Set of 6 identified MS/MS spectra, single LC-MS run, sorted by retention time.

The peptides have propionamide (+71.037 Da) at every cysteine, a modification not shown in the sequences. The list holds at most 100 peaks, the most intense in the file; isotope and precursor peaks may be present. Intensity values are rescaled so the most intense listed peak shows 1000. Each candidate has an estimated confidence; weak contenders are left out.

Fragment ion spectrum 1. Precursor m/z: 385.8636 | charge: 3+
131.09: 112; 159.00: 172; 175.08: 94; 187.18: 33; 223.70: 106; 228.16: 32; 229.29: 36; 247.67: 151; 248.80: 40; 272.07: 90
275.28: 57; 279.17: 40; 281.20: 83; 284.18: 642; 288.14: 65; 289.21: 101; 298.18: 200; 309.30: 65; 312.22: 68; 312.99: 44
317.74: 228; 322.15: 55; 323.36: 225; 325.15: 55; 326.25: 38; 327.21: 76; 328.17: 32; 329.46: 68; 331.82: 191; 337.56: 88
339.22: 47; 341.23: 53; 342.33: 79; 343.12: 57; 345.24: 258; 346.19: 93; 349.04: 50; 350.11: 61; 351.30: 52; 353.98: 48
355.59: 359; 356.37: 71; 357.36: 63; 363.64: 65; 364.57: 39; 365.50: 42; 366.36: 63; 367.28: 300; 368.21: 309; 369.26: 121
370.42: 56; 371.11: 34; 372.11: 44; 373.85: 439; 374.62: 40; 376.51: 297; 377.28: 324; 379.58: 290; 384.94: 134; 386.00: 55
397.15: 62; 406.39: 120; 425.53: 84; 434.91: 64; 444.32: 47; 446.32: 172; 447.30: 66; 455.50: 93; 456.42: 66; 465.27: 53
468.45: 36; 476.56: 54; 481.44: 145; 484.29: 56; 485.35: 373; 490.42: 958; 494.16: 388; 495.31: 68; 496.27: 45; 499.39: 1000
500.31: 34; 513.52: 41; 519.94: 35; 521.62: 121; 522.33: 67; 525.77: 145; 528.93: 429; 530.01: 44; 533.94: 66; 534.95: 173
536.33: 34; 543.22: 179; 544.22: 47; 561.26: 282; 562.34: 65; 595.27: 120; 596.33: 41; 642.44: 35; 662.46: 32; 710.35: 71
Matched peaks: 131.09 a2, 159.00 b2, 175.08 y1, 223.70 y4++, 281.20 y5++, 289.21 b6-H2O++, 298.18 b6++, 345.24 y3, 355.59 b7++, 406.39 b8++, 446.32 y4, 447.30 y4 isotope, 499.39 y9++, 534.95 y10++, 561.26 y5, 562.34 y5 isotope, 595.27 b6, 596.33 b6 isotope, 710.35 b7
Potential peptides:
#1 SAEHAVDTGLR (confidence 0.99)
Modified residues: none
Monoisotopic mass: 1154.5680 Da
Matched intensity: 27%
Residues whose order the peaks leave open: E3-V6, G9-L10

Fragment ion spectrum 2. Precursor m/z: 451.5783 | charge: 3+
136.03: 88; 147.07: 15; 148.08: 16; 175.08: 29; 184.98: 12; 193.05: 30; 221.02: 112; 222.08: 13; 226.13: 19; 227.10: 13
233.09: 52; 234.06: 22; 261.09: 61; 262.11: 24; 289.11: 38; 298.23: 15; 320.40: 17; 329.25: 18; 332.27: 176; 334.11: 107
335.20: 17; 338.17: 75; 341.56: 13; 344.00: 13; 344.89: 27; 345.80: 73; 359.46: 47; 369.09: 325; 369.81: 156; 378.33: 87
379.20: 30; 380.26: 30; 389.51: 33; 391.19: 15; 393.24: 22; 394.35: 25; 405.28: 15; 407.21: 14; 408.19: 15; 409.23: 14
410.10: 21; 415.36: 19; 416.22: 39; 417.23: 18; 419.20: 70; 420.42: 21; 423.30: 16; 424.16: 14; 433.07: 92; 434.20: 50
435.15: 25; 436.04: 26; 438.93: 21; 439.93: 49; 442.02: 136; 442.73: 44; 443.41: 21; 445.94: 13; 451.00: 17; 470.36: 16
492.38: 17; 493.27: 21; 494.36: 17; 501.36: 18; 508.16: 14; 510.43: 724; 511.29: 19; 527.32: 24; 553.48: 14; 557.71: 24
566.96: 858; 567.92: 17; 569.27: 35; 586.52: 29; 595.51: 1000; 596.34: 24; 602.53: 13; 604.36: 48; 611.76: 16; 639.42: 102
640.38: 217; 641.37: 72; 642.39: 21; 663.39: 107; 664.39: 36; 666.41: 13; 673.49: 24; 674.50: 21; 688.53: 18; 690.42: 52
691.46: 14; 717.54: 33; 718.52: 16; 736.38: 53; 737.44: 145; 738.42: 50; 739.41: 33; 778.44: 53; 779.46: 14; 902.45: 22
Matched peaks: 136.03 imm Y, 175.08 y1, 221.02 b2, 332.27 y5++, 334.11 b3, 338.17 y2, 345.80 b6++, 378.33 y9+++, 394.35 b7++, 510.43 y8++, 566.96 y9++, 595.51 y10++, 663.39 y5, 664.39 y5 isotope, 690.42 b6, 691.46 b6 isotope, 778.44 y6, 779.46 y6 isotope, 902.45 b8
Potential peptides:
#1 YGLIKDPDLYR (confidence 0.99)
Modified residues: none
Monoisotopic mass: 1351.7136 Da
Matched intensity: 55%
Residues whose order the peaks leave open: I4-K5

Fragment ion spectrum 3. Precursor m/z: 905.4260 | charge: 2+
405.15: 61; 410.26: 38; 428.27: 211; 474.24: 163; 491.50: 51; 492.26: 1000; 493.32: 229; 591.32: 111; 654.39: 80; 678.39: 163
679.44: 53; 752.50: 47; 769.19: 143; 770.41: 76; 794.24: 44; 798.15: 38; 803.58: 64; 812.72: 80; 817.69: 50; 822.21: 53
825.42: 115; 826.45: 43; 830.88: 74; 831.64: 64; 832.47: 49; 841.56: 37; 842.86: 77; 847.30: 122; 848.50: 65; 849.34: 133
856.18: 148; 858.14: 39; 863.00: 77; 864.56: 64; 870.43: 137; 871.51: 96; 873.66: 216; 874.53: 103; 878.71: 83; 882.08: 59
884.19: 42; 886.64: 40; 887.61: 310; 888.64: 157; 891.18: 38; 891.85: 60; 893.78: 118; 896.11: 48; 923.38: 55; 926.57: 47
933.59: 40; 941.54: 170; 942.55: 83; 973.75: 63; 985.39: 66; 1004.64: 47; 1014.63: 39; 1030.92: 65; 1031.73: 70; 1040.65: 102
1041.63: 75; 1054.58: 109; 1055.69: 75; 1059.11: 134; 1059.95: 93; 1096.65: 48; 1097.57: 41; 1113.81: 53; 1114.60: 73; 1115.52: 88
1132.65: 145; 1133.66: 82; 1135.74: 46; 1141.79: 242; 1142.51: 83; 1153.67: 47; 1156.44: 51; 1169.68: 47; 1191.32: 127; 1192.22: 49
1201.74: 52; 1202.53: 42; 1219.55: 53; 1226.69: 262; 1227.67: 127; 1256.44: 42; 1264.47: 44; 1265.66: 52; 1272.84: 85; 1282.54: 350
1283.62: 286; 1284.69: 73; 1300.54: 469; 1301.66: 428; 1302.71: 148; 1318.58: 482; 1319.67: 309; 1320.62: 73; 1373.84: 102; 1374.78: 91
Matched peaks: 474.24 y4-H2O, 492.26 y4, 493.32 y4 isotope, 591.32 y5, 678.39 y6, 679.44 y6 isotope, 752.50 b7-H2O, 769.19 y13++, 825.42 y7, 826.45 y7 isotope, 856.18 y15++, 926.57 y8, 985.39 b9, 1040.65 y9, 1041.63 y9 isotope, 1114.60 b10-H2O, 1115.52 b10-NH3, 1132.65 b10, 1133.66 b10 isotope, 1169.68 y10, 1219.55 b11, 1226.69 y11, 1227.67 y11 isotope, 1300.54 b12-H2O, 1301.66 b12-H2O isotope, 1318.58 b12, 1319.67 b12 isotope, 1373.84 y12, 1374.78 y12 isotope
Potential peptides:
#1 VSSYFGENTFSVPTM[Oxidation]K (confidence 0.90)
Modified residues: oxidation on M15
Monoisotopic mass: 1808.8291 Da
Matched intensity: 46%
Residues whose order the peaks leave open: P13-K16

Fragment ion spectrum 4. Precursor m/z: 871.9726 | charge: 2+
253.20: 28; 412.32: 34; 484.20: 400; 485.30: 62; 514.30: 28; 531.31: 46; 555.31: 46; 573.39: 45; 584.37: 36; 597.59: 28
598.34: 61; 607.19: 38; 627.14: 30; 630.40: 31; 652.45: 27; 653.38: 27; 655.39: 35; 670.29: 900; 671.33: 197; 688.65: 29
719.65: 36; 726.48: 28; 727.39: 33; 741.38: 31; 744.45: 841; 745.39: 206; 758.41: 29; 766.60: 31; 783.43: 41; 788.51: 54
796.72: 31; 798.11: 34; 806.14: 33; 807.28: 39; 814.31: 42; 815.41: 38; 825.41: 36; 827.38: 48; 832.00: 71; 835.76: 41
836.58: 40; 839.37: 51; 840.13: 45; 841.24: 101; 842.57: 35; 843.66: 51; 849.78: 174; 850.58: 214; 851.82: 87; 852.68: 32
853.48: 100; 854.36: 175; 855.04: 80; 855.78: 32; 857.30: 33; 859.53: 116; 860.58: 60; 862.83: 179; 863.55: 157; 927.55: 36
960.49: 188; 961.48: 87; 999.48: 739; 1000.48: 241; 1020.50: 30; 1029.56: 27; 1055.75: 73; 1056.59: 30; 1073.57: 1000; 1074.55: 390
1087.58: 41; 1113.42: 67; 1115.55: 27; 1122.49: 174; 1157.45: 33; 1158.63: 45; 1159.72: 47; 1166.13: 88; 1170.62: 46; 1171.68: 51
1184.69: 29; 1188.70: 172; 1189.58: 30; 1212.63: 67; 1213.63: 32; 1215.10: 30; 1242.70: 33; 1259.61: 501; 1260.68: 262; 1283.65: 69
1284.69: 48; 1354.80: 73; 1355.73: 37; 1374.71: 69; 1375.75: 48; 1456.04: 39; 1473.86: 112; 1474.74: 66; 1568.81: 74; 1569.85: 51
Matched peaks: 253.20 b2-NH3, 484.20 b4, 485.30 b4 isotope, 514.30 y5-NH3, 531.31 y5, 555.31 b5, 630.40 y6, 652.45 b6-H2O, 670.29 b6, 671.33 b6 isotope, 726.48 y7-H2O, 727.39 y7-NH3, 744.45 y7, 745.39 y7 isotope, 783.43 b7, 859.53 y8, 860.58 y8 isotope, 862.83 parent-H2O++, 960.49 y9, 961.48 y9 isotope, 999.48 b9, 1000.48 b9 isotope, 1073.57 y10, 1074.55 y10 isotope, 1170.62 y11-H2O, 1188.70 y11, 1189.58 y11 isotope, 1212.63 b11, 1213.63 b11 isotope, 1242.70 y12-NH3, 1259.61 y12, 1260.68 y12 isotope, 1283.65 b12, 1284.69 b12 isotope, 1354.80 b13, 1355.73 b13 isotope, 1374.71 y13, 1375.75 y13 isotope, 1473.86 y14, 1474.74 y14 isotope, 1568.81 b15, 1569.85 b15 isotope
Potential peptides:
#1 LRVDADLTDNVAATIR (confidence 0.99)
Modified residues: none
Monoisotopic mass: 1741.9323 Da
Matched intensity: 70%
Residues whose order the peaks leave open: L1-R2, T14-I15

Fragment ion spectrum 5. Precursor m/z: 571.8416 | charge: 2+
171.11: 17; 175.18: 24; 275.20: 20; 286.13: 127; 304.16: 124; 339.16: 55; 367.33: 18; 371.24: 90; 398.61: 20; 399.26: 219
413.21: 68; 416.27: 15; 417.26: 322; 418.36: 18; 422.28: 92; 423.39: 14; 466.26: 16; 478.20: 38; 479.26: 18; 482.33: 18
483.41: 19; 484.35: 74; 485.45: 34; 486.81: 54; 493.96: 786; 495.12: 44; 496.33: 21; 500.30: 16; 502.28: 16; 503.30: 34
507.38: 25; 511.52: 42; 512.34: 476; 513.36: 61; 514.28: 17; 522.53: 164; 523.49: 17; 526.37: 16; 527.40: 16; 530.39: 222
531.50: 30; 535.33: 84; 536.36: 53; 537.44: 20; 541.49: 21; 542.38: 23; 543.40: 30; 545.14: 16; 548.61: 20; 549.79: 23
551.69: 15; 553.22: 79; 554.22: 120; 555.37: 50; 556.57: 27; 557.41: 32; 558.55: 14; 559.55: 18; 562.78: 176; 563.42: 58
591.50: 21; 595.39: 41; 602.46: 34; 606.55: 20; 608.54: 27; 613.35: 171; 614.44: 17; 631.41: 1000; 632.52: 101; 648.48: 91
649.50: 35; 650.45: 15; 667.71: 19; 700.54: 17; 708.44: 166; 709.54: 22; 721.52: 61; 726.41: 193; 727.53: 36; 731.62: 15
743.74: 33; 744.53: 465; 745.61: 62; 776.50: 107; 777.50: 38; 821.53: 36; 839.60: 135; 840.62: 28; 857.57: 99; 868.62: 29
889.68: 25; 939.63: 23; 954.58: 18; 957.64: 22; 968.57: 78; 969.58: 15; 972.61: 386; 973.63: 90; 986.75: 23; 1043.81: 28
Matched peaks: 175.18 y1, 286.13 b3, 304.16 y2, 371.24 a4, 399.26 b4, 417.26 y3, 418.36 y3 isotope, 484.35 a5, 486.81 y8++, 512.34 b5, 530.39 y4, 531.50 y4 isotope, 562.78 parent-H2O++, 595.39 b6-H2O, 613.35 b6, 631.41 y5, 632.52 y5 isotope, 708.44 b7-H2O, 709.54 b7-H2O isotope, 726.41 b7, 744.53 y6, 745.61 y6 isotope, 821.53 b8-H2O, 839.60 b8 or y7-H2O, 857.57 y7, 968.57 b9, 969.58 b9 isotope, 972.61 y8, 973.63 y8 isotope
Potential peptides:
#1 AVDLITLIER (confidence 0.99)
Modified residues: none
Monoisotopic mass: 1141.6707 Da
Matched intensity: 61%
Residues whose order the peaks leave open: A1-V2

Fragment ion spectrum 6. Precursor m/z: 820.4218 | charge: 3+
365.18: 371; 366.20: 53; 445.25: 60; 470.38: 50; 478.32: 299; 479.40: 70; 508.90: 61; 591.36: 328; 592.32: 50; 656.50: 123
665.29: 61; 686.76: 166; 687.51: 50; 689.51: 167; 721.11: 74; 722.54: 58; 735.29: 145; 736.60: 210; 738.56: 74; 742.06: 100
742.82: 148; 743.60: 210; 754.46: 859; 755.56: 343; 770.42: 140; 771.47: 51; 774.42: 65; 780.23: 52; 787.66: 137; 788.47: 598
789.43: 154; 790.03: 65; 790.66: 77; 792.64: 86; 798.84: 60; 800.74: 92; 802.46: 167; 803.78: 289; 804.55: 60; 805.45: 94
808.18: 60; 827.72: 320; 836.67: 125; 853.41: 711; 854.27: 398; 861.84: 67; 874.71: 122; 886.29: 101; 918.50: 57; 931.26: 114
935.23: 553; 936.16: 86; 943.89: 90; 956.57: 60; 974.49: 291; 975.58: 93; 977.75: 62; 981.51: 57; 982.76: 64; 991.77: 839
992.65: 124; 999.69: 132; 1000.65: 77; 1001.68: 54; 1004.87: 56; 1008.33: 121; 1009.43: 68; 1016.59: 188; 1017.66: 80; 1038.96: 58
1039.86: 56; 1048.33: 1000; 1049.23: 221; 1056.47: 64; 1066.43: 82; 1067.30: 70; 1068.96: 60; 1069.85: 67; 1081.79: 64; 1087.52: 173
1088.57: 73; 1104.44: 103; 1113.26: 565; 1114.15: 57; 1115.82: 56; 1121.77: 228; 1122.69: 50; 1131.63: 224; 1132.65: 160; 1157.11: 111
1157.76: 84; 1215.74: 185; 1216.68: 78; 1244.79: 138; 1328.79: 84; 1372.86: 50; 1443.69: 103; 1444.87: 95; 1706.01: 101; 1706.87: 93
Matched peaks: 365.18 y3, 366.20 y3 isotope, 445.25 b4, 478.32 y4, 479.40 y4 isotope, 508.90 y8++, 591.36 y5, 592.32 y5 isotope, 686.76 y11++, 722.54 b12++, 743.60 y12++, 754.46 y6, 755.56 y6 isotope, 770.42 b7-H2O, 771.47 b7-H2O isotope, 788.47 b7, 789.43 b7 isotope, 803.78 b13++, 827.72 y13-H2O++, 836.67 y13++, 853.41 y7 or b14++, 886.29 y14++, 935.23 b15++, 943.89 y15++, 956.57 b8-H2O, 974.49 b8, 975.58 b8 isotope, 991.77 b16++, 1008.33 y16++, 1016.59 y8, 1017.66 y8 isotope, 1048.33 b17++, 1087.52 b9, 1088.57 b9 isotope, 1113.26 y18++, 1121.77 b18++, 1131.63 y9, 1132.65 y9 isotope, 1215.74 b10, 1216.68 b10 isotope, 1244.79 y10, 1328.79 b11, 1372.86 y11, 1443.69 b12, 1444.87 b12 isotope, 1706.01 b14, 1706.87 b14 isotope
Potential peptides:
#1 FSPIEDVWLQLDYVYLLM[Oxidation]AK (confidence 0.99)
Modified residues: oxidation on M18
Monoisotopic mass: 2458.2494 Da
Matched intensity: 69%
Residues whose order the peaks leave open: F1-S2, P3-I4, A19-K20

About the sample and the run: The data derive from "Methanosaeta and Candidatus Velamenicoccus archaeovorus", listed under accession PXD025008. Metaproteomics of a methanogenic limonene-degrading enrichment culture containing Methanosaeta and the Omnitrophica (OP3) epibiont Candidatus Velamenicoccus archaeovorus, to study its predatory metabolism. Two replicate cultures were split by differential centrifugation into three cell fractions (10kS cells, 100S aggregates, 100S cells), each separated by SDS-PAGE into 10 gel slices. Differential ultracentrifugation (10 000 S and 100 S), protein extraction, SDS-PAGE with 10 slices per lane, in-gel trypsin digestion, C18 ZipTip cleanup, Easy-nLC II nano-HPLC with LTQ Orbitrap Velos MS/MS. The proteins had been digested by trypsin. Instrument = LTQ Orbitrap Velos; fragmentation = CID. Fragment masses are of low resolution, good to about 0.5 m/z.